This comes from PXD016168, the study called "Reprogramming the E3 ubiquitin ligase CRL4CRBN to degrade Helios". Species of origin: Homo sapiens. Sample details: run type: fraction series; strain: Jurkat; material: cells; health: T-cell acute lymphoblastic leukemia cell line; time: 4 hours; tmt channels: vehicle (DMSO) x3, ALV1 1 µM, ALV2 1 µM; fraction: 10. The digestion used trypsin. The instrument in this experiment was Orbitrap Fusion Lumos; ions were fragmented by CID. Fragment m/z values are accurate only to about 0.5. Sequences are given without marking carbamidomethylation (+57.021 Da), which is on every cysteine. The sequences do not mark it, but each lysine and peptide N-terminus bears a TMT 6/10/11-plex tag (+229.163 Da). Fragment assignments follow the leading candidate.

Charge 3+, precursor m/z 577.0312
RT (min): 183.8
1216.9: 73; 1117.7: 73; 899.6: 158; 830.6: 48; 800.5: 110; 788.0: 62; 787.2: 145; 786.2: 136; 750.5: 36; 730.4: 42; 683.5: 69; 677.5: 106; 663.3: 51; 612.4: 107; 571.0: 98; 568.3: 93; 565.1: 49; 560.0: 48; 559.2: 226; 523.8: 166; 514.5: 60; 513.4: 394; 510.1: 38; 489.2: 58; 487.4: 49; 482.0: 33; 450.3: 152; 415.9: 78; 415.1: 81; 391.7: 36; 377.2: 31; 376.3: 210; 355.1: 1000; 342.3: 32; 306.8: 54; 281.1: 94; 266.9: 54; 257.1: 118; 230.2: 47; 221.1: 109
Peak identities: y1 376.3 | y2 513.4 | y2 2+ 257.1 | y3 612.4 | y3 2+ 306.8 | y4 683.5 | y4 2+ 342.3 | y5 830.6 | b6 800.5 | b7 899.6 | b7 2+ 450.3 | b8 2+ 523.8 | b9 1117.7 | b9 2+ 559.2 | b10 1216.9 | b11 2+ 677.5 | prec-H2O 3+ 571.0 | y1 M+1 377.2 | y2 M+1 514.5
Sequences that fit:
1) LLSLSGVFAVHK [0.99]
Modifications: only the fixed ones
Molecular formula: C76[13C]8H139N17[15N]2O19
Calculated mass: 1728.0704 Da
Precursor mass error: +0.8 ppm
Intensity explained: 49%
Cleavages seen: 6 of 11
Protein match: Pseudouridylate synthase TRUB1 (TRUB1, Q8WWH5)
Position in protein: 65-76
Organism: Homo sapiens
Observed mass: 1728.072 Da
Order not fixed by the main ion series: L1-G6